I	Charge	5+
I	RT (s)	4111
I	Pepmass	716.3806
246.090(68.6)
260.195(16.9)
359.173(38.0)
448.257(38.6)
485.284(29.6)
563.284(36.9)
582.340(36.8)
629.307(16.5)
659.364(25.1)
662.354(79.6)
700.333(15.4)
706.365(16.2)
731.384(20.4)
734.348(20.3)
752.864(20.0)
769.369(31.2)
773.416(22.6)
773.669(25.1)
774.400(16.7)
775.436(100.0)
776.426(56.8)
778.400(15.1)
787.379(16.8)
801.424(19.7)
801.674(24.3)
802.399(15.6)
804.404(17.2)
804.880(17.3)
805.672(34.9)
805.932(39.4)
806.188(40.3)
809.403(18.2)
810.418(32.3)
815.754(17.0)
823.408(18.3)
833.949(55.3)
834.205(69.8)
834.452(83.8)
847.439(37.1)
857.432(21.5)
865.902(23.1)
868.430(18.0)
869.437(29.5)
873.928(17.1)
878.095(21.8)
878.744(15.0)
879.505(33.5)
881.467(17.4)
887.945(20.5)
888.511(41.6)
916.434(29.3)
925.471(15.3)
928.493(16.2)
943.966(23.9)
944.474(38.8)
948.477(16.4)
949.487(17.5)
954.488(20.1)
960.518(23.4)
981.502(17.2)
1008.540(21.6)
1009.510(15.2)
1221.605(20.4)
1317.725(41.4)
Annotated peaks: [(260.195, "y_2"), (448.257, "y_4"), (563.284, "y_5"), (662.354, "y_6"), (775.436, "y_7"), (888.511, "y_8"), (1317.725, "y_12"), (659.364, "y_12++"), (928.493, "y_25+++"), (246.090, "b_2"), (359.173, "b_3"), (1009.510, "b_9"), (810.418, "b_22+++"), (629.307, "b_11-NH3++"), (943.966, "b_17-H2O++"), (944.474, "b_17-NH3++")]
Candidates, best first:
1. NMLEAVHTIHQHGIVHSDLKPANFLIVDGMLK: strong
Elemental formula: C160H257N45O44S2; Precursor error: -0.9 ppm; Matched intensity: 34%; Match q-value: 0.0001; Organism: Homo sapiens; Neutral mass: 3576.867 Da

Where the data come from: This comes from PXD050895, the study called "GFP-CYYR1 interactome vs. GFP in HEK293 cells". organism=Homo sapiens. Recorded for this sample: strain: HEK293; material: cell lysate; extract: GFP-Trap affinity pull-down. Proteins were digested with trypsin. Data were collected with HCD fragmentation on Q Exactive HF-X.